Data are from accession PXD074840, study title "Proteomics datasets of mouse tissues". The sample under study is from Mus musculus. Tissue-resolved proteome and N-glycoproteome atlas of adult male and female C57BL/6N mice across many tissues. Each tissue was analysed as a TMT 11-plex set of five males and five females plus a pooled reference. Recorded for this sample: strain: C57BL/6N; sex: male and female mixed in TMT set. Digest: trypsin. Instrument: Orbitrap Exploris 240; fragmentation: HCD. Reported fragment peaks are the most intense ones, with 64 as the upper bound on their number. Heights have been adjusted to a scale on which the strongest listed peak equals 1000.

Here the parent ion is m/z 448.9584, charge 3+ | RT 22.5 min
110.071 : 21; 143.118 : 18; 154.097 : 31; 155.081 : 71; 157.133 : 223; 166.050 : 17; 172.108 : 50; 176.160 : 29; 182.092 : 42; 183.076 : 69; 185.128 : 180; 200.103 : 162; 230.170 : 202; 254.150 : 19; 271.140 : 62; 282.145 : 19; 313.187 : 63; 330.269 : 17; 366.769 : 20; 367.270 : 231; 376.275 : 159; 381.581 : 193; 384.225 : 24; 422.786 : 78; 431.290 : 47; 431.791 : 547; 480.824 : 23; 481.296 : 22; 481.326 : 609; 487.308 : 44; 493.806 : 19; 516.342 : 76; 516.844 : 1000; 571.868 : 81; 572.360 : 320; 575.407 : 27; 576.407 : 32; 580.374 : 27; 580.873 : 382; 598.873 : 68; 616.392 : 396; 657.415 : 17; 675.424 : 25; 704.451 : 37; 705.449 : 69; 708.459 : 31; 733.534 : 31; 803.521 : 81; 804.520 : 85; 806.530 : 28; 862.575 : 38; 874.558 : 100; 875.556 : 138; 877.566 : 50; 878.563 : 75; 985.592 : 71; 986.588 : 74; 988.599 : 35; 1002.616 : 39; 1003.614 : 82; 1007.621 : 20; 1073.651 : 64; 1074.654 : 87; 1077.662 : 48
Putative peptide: IAQAVEK[+229.1629]K[+229.1629], 99%
Modifications: a TMT 6/10/11-plex tag on K7 and a TMT 6/10/11-plex tag on K8 | Chemical formula: C55[13C]8H111N13[15N]2O16 | Theoretical neutral mass: 1343.8542 Da | Error: -0.6 ppm | Bond coverage: 7 of 7 | Protein: Beta-enolase (Eno3, P21550) | Residues the ladder does not order: none
Fragment matches:
110.071 : 21 <n/a>; 143.118 : 18 <n/a>; 154.097 : 31 <n/a>; 155.081 : 71 <n/a>; 157.133 : 223 <a2>; 166.050 : 17 <n/a>; 172.108 : 50 <int. AQ-CO>; 176.160 : 29 <n/a>; 182.092 : 42 <n/a>; 183.076 : 69 <n/a>; 185.128 : 180 <b2>; 200.103 : 162 <int. AQ>; 230.170 : 202 <intact tag>; 254.150 : 19 <n/a>; 271.140 : 62 <int. AQA>; 282.145 : 19 <n/a>; 313.187 : 63 <b3>; 330.269 : 17 <n/a>; 366.769 : 20 <n/a>; 367.270 : 231 <y2²⁺>; 376.275 : 159 <y1>; 381.581 : 193 <n/a>; 384.225 : 24 <b4>; 422.786 : 78 <y3-H2O²⁺>; 431.290 : 47 <n/a>; 431.791 : 547 <y3²⁺>; 480.824 : 23 <n/a>; 481.296 : 22 <n/a>; 481.326 : 609 <y4²⁺>; 487.308 : 44 <int. EK[+229.1629]>; 493.806 : 19 <n/a>; 516.342 : 76 <n/a>; 516.844 : 1000 <y5²⁺>; 571.868 : 81 <y6-H2O²⁺>; 572.360 : 320 <y6-NH3²⁺>; 575.407 : 27 <n/a>; 576.407 : 32 <n/a>; 580.374 : 27 <n/a>; 580.873 : 382 <y6²⁺>; 598.873 : 68 <n/a>; 616.392 : 396 <y7²⁺>; 657.415 : 17 <int. AVEK[+229.1629]>; 675.424 : 25 <n/a>; 704.451 : 37 <n/a>; 705.449 : 69 <n/a>; 708.459 : 31 <n/a>; 733.534 : 31 <y2>; 803.521 : 81 <n/a>; 804.520 : 85 <n/a>; 806.530 : 28 <n/a>; 862.575 : 38 <y3>; 874.558 : 100 <n/a>; 875.556 : 138 <n/a>; 877.566 : 50 <n/a>; 878.563 : 75 <n/a>; 985.592 : 71 <n/a>; 986.588 : 74 <n/a>; 988.599 : 35 <n/a>; 1002.616 : 39 <n/a>; 1003.614 : 82 <n/a>; 1007.621 : 20 <n/a>; 1073.651 : 64 <n/a>; 1074.654 : 87 <n/a>; 1077.662 : 48 <n/a>